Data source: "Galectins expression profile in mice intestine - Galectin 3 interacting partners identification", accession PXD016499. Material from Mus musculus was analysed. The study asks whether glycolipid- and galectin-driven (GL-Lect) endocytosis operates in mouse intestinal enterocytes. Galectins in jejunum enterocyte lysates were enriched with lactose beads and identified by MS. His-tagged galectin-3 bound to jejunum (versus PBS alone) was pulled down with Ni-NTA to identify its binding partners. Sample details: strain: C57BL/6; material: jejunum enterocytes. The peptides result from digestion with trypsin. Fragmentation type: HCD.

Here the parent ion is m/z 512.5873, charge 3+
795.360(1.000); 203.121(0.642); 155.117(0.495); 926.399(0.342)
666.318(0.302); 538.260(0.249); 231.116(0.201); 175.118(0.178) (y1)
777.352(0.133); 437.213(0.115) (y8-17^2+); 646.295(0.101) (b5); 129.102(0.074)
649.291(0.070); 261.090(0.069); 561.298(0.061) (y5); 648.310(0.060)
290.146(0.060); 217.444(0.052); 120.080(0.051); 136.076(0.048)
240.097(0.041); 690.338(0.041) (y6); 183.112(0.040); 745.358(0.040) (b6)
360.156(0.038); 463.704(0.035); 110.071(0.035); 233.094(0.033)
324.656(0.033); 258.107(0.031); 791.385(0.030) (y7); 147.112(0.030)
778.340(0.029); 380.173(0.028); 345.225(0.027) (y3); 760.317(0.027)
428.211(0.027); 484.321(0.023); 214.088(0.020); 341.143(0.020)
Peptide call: RLC(+57.02)TDVTESEVAR [high]
PTMs: carbamidomethylation on C3 | Formula: C61H106N20O24S | Theoretical neutral mass: 1534.7410 Da | Error: -0.6 ppm | Cleavages seen: 6 of 12 | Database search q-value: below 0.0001 | Protein match: Mitochondrial-processing peptidase subunit beta (Pmpcb, Q9CXT8) | Protein positions: 387-399 | Observed mass: 1534.740 Da
Probably mixed in: VMEQTFDR, charge 2, m/z 513.24; its peaks: 231.116 = b2 | 290.146 = y2 | 360.156 = b3 | 538.260 = y4 | 666.318 = y5 | 795.360 = y6 | 926.399 = y7